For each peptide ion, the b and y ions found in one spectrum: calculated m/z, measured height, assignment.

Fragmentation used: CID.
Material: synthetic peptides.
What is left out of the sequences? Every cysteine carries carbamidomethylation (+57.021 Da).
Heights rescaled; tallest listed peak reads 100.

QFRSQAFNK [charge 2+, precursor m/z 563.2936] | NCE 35
260.137; 3% b4++
261.156; 34% y2
276.134; 3% b2
304.164; 3% y5++
359.685; 5% b6++
408.224; 23% y3
425.730; 6% y7++
432.235; 9% b3
433.219; 9% b7++
479.261; 16% y4
490.241; 28% b8++
499.264; 14% y8++
519.267; 11% b4
607.320; 5% y5
647.326; 22% b5
694.352; 14% y6
718.363; 50% b6
850.453; 9% y7
865.432; 100% b7
979.474; 64% b8
997.521; 20% y8

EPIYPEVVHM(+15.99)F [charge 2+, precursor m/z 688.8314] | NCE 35
227.103; 1% b2
313.122; 13% y2
437.710; 10% y7++
450.181; 7% y3
503.250; 3% b4
519.242; 23% y8++
532.774; 5% b9++
549.249; 11% y4
575.784; 3% y9++
600.303; 3% b5
606.292; 18% b10++
624.310; 1% y10++
648.317; 12% y5
777.360; 3% y6
828.414; 2% b7
874.413; 100% y7
927.482; 2% b8
1037.476; 6% y8
1064.541; 2% b9
1150.560; 1% y9
1211.577; 1% b10
1247.613; 5% y10

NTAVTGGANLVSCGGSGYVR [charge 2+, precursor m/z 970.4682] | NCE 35
287.135; 3% b3
386.203; 5% b4
437.251; 4% y3
487.251; 3% b5
494.272; 7% y4
544.273; 1% b6
577.785; 4% y11++
581.304; 6% y5
601.294; 1% b7
638.326; 5% y6
672.331; 3% b8
695.347; 17% y7
777.870; 6% y16++
786.374; 3% b9
827.404; 6% y17++
855.378; 18% y8
862.923; 10% y18++
899.458; 16% b10
913.447; 1% y19++
942.410; 100% y9
998.527; 24% b11
1041.478; 34% y10
1085.559; 9% b12
1154.562; 14% y11
1245.589; 6% b13
1268.605; 23% y12
1302.611; 2% b14
1339.642; 7% y13
1359.632; 4% b15
1396.664; 14% y14
1446.664; 5% b16
1453.685; 28% y15
1503.686; 2% b17
1554.733; 35% y16
1653.801; 4% y17
1666.749; 5% b18
1765.817; 7% b19

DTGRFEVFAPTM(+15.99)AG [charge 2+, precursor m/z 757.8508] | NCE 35
294.112; 3% y3
395.159; 2% y4
430.204; 1% b4
492.212; 73% y5
563.249; 44% y6
577.273; 2% b5
611.299; 4% b11++
621.303; 1% y11++
649.814; 2% y12++
684.816; 20% b12++
700.337; 3% y13++
706.315; 15% b6
710.318; 25% y7
720.335; 37% b13++
805.384; 30% b7
809.386; 6% y8
938.429; 2% y9
952.452; 58% b8
1023.489; 100% b9
1085.497; 1% y10
1221.590; 2% b11

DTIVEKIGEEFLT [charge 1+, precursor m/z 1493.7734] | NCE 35
429.234; 2% b4
558.277; 9% b5
638.303; 1% y5
686.372; 18% b6
799.456; 58% b7
808.409; 2% y7
856.477; 9% b8
936.504; 18% y8
985.520; 14% b9
1065.546; 10% y9
1114.563; 22% b10
1164.615; 8% y10
1261.631; 36% b11
1277.699; 3% y11
1374.715; 100% b12
1378.746; 27% y12

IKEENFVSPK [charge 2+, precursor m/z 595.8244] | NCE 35
242.186; 12% b2
244.166; 8% y2
331.198; 16% y3
371.229; 9% b3
430.266; 4% y4
474.245; 1% b8++
500.271; 4% b4
522.772; 2% b9++
539.282; 65% y9++
577.334; 16% y5
614.314; 1% b5
691.377; 12% y6
761.383; 2% b6
820.420; 19% y7
860.451; 14% b7
947.483; 13% b8
949.463; 100% y8
1044.536; 2% b9
1077.557; 2% y9

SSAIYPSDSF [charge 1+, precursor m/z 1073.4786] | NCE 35
522.256; 6% b5
552.230; 100% y5
619.309; 1% b6
706.341; 2% b7
715.293; 53% y6
821.368; 10% b8
828.377; 7% y7
899.415; 4% y8
908.400; 19% b9

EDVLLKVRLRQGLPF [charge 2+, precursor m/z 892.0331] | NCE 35
263.139; 2% y2
344.145; 2% b3
570.313; 1% b5
607.380; 2% y10++
611.885; 2% b10++
663.922; 3% y11++
717.404; 2% y6
720.464; 2% y12++
760.967; 12% b13++
769.998; 100% y13++
797.477; 2% b7
809.494; 8% b14++
827.512; 12% y14++
830.488; 5% y7
953.578; 2% b8
1085.658; 1% y9
1222.763; 2% b10